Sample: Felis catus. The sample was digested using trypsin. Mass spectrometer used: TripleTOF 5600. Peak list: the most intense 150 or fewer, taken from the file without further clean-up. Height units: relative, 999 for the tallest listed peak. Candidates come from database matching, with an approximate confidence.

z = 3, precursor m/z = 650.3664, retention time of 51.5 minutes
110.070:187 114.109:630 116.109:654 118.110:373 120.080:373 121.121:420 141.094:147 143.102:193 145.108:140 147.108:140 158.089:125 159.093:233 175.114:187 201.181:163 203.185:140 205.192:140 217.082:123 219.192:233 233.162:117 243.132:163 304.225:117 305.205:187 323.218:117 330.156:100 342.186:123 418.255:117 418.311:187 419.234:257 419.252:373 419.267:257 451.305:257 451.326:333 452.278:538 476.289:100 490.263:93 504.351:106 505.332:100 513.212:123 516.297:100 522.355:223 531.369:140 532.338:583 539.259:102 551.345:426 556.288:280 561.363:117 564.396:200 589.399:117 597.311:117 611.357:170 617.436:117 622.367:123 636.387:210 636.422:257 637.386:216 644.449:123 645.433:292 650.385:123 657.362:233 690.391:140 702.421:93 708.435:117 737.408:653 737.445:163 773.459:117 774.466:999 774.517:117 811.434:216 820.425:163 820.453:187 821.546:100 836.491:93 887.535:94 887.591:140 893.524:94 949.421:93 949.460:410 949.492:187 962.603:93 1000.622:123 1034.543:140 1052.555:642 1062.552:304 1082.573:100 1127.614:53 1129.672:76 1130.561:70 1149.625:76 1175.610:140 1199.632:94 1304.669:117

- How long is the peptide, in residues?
  It contains 13 residues.

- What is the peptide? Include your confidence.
  * [iTRAQ8plex]-NLLELIEYTHMLR (near certain, 99%)

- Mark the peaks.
  657.36	y5
820.43	y6
949.46	y7
1062.55	y8
1175.61	y9
1304.67	y10
419.25	b1
532.34	b2
645.43	b3
774.47	b4
887.54	b5
1000.62	b6
1129.67	b7
504.35	a2
617.44	a3
110.07	imm(H)
114.11	reporter ion
116.11	reporter ion
118.11	reporter ion
121.12	reporter ion

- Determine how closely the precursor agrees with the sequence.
  That is an error of +0.8 ppm, since the calculated m/z is 650.3659.

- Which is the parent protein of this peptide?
  V-type proton ATPase subunit a (ATP6V0A2, A0ABI7ZJZ1), residues 121 to 133.

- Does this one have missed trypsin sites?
  Missed cleavages: none.